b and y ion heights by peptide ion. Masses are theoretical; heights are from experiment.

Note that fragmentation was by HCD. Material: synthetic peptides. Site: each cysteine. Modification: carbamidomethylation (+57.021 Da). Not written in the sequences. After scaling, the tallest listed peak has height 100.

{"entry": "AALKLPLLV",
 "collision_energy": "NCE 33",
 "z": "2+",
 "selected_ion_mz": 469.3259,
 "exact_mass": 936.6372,
 "peak_mz": [118.086,143.081,231.170,256.166,297.702,344.254,354.244,384.261,441.307,497.345,554.391,594.397,682.486,707.481,795.570,820.565,866.607],
 "h": [38,13,52,6,16,1,1,14,20,52,6,38,7,100,11,18,1],
 "annotation": ["y1","b2","y2","b3","b6++","y3","b7++","b4","y4","b5","y5","b6","y6","b7","y7","b8","y8"]}

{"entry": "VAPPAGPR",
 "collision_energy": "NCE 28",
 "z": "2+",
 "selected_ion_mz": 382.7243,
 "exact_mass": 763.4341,
 "peak_mz": [171.113,175.119,249.145,297.672,329.193,333.190,400.230,497.283,594.336,665.373],
 "h": [8,3,17,100,1,1,3,25,22,1],
 "annotation": ["b2","y1","y5++","y6++","y3","y7++","y4","y5","y6","y7"]}

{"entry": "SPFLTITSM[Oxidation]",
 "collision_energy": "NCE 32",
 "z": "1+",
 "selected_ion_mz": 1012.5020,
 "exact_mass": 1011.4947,
 "peak_mz": [166.053,185.092,253.085,332.160,354.133,445.245,467.217,546.292,568.265,659.376,681.349,760.424,847.456],
 "h": [25,20,41,100,39,65,12,67,9,18,4,10,2],
 "annotation": ["y1","b2","y2","b3","y3","b4","y4","b5","y5","b6","y6","b7","b8"]}